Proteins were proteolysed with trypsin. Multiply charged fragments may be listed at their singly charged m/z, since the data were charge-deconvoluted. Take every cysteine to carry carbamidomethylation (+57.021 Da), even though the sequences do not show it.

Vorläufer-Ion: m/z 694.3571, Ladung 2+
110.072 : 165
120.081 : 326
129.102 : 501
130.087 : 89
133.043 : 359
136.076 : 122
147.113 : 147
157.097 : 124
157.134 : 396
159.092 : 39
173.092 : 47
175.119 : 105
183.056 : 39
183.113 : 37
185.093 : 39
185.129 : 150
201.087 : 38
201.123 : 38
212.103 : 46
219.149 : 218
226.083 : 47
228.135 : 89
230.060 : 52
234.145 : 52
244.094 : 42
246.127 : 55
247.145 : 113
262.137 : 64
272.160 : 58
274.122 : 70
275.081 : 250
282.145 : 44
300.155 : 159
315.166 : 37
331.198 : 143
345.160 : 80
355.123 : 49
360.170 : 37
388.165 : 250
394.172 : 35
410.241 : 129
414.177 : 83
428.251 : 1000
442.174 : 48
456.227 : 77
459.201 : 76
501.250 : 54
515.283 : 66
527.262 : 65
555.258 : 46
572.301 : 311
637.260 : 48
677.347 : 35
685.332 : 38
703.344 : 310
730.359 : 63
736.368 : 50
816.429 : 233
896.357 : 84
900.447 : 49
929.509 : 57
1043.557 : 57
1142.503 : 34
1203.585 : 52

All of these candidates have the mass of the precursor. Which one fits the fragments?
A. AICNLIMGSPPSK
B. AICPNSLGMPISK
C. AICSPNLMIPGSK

The answer is A, AICNLIMGSPPSK.

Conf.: firm, 99%
Peak identities: y1 (147.113), y2 (234.145), y3 (331.198), y4 (428.251), y5 (515.283), y6 (572.301), y7 (703.344), y8 (816.429), y9 (929.509), y10 (1043.557), y11 (1203.585), b2 (185.129), b3 (345.160), b4 (459.201), y1-H2O (129.102), y1-NH3 (130.087), y4-H2O (410.241), y7-H2O (685.332), b4-NH3 (442.174), b5-NH3 (555.258), a2 (157.134), internal-SP-CO (157.097), internal-SP (185.093), internal-NL (228.135), internal-IC-CO (246.127), internal-IC (274.122), internal-CN (275.081), internal-SPP (282.145), internal-ICN (388.165), internal-ICNL (501.250), Imm-C(cam) (133.043)